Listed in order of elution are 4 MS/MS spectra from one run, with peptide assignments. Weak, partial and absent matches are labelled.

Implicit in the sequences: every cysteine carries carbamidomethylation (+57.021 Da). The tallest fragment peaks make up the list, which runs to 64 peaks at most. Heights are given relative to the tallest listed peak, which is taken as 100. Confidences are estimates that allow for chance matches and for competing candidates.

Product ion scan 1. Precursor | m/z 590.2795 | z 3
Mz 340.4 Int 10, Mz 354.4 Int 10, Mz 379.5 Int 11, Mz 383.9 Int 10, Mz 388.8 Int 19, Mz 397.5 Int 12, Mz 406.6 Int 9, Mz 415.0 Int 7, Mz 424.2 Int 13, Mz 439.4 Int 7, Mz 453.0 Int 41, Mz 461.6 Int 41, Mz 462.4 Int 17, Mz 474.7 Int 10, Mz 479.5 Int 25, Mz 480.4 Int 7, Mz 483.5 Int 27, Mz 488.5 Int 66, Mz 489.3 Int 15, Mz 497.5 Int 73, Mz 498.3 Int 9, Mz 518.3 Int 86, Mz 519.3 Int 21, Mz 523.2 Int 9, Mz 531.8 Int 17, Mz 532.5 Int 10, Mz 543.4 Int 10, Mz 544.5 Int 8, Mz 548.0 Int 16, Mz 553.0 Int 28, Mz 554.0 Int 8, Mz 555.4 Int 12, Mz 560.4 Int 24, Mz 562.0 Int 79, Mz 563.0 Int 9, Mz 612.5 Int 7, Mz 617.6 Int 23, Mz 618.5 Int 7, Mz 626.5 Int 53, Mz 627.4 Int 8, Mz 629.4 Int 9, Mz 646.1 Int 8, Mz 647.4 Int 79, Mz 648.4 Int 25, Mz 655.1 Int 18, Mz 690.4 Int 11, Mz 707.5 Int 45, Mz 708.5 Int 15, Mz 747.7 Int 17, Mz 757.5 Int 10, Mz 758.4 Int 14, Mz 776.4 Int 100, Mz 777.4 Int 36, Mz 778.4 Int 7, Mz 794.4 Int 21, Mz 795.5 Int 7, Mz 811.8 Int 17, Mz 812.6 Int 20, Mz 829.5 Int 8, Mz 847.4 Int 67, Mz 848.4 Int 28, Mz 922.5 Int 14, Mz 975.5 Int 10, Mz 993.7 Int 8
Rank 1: QRGFAFSQAEEGGQEK (confident)
PTMs: none
Molecular formula: C75H113N23O27
Theoretical neutral mass: 1767.8176 Da
Intensity explained: 73%
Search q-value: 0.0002
Protein's organism: Saccharomyces cerevisiae
Measured neutral mass: 1767.817 Da
Explained peaks: 354.4 is b6 2+ | 424.2 is y8 2+ | 453.0 is b8-H2O 2+ | 461.6 is b8 2+ | 488.5 is y9 2+ | 497.5 is b9 2+ | 518.3 is y5 | 519.3 is y5 isotope | 531.8 is y10 2+ | 553.0 is b10-H2O 2+ | 560.4 is b5 | 562.0 is b10 2+ | 626.5 is b11 2+ | 629.4 is y6-H2O | 647.4 is y6 | 648.4 is y6 isotope | 655.1 is b12 2+ | 690.4 is b6-NH3 | 707.5 is b6 | 708.5 is b6 isotope | 747.7 is b14 2+ | 758.4 is y7-H2O | 776.4 is y7 | 777.4 is y7 isotope | 794.4 is b7 | 795.5 is b7 isotope | 847.4 is y8 | 848.4 is y8 isotope | 922.5 is b8 | 975.5 is y9 | 993.7 is b9

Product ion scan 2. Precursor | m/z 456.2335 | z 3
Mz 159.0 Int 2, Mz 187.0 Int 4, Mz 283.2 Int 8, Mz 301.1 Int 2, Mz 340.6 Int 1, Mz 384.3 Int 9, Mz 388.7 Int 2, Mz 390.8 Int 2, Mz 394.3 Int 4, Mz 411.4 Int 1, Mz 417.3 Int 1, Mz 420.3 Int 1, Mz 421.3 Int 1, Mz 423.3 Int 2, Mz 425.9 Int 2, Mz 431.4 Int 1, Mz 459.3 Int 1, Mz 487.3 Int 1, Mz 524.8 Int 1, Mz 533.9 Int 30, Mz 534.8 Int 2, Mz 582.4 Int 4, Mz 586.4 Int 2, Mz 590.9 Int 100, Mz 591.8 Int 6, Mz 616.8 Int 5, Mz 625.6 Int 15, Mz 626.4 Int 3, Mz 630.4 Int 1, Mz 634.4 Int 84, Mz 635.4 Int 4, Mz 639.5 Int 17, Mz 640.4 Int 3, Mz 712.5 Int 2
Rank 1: VSNWISDAYRR (confident)
PTMs: none
Molecular formula: C60H91N19O18
Theoretical neutral mass: 1365.6789 Da
Intensity explained: 79%
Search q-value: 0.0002
Protein's organism: Saccharomyces cerevisiae
Measured neutral mass: 1365.679 Da
Explained peaks: 187.0 is b2 | 283.2 is b3-H2O or y4 2+ | 301.1 is b3 | 384.3 is y6 2+ | 394.3 is y9 3+ | 533.9 is y8 2+ | 590.9 is y9 2+ | 625.6 is y10-H2O 2+ | 634.4 is y10 2+

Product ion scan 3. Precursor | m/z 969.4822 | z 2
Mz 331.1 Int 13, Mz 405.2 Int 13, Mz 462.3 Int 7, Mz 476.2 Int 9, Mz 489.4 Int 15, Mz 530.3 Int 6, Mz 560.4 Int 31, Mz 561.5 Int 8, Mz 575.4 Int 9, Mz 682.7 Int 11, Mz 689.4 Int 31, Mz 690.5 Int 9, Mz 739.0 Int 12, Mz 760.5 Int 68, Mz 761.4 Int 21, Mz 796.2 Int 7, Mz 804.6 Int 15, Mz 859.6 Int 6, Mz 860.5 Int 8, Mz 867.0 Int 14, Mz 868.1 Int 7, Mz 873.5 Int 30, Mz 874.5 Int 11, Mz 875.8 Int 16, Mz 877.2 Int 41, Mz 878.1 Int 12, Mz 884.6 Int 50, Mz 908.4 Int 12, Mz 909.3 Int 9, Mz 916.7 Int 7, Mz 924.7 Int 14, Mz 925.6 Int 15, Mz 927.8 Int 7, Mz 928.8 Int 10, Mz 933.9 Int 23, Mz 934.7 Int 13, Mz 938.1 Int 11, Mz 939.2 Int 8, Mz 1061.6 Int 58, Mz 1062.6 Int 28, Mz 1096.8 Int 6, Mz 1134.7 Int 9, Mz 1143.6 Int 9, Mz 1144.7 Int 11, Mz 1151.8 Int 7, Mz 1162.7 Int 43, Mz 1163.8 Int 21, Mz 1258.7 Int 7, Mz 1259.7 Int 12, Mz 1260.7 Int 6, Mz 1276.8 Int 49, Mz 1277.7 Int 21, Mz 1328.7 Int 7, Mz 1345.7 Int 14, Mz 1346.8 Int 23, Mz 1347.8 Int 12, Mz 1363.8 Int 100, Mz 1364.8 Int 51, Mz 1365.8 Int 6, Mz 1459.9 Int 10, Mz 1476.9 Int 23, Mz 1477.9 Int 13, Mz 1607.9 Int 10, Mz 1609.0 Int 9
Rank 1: AVCMLSNTTSIAEAWKR (confident)
PTMs: only the fixed ones
Molecular formula: C82H136N24O26S2
Theoretical neutral mass: 1936.9499 Da
Intensity explained: 72%
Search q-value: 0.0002
Protein's organism: Saccharomyces cerevisiae
Measured neutral mass: 1936.950 Da
Explained peaks: 331.1 is b3 | 462.3 is b4 | 489.4 is y3 | 560.4 is y4 | 561.5 is y4 isotope | 575.4 is b5 | 682.7 is y12 2+ | 689.4 is y5 | 690.5 is y5 isotope | 739.0 is y13 2+ | 760.5 is y6 | 761.4 is y6 isotope | 804.6 is y14 2+ | 859.6 is b8-H2O | 860.5 is b8-NH3 | 873.5 is y7 | 874.5 is y7 isotope | 884.6 is y15 2+ | 1061.6 is y9 | 1062.6 is y9 isotope | 1144.7 is y10-H2O | 1162.7 is y10 | 1163.8 is y10 isotope | 1258.7 is y11-H2O | 1259.7 is y11-NH3 | 1260.7 is y11-NH3 isotope | 1276.8 is y11 | 1277.7 is y11 isotope | 1345.7 is y12-H2O | 1363.8 is y12 | 1364.8 is y12 isotope | 1459.9 is y13-NH3 | 1476.9 is y13 | 1477.9 is y13 isotope | 1607.9 is y14 | 1609.0 is y14 isotope

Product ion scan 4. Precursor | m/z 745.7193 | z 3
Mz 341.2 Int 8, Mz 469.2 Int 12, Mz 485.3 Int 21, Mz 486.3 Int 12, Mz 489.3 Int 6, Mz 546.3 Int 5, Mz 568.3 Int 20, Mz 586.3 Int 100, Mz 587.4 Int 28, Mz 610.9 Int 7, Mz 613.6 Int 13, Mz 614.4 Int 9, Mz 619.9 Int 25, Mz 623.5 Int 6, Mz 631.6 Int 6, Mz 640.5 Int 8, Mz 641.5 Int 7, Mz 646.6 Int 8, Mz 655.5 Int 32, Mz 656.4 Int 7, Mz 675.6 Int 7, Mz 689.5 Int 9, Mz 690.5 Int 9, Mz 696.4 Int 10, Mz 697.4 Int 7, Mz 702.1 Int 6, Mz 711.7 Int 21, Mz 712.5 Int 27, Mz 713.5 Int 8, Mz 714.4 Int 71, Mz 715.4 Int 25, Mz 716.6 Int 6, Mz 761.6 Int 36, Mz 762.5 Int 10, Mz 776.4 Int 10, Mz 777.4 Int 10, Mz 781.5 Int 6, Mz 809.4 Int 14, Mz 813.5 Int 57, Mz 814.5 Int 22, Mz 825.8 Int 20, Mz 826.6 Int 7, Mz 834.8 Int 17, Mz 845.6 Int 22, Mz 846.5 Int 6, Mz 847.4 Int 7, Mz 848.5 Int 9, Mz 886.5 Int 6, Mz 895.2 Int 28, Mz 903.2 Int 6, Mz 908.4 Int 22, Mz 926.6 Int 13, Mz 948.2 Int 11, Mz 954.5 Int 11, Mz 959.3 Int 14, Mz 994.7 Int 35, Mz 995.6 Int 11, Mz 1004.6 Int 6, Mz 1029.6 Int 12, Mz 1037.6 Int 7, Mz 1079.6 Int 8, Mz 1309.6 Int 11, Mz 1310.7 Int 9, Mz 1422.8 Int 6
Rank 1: unidentified
Measured neutral mass: 2234.136 Da

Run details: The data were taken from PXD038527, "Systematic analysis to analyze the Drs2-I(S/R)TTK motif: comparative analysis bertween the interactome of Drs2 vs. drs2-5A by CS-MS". The sample was taken from Saccharomyces cerevisiae. The study examines which proteins bind the ISTTK motif in the N-terminal tail of the yeast flippase Drs2. GFP pull-downs after in vivo DSSO crosslinking compare the interactome of Drs2-GFP with that of the drs2-5A-GFP mutant (ISTTK replaced by AAAAA). Sample conditions: material: cells; treatment: DSSO crosslinking 2.5 mM; extract: GFP-Trap pull-down. Enzyme used for proteolysis: trypsin. Note that the data were acquired on LTQ Orbitrap Velos with CID fragmentation. Fragments were measured at unit resolution, so match them within 0.5 m/z.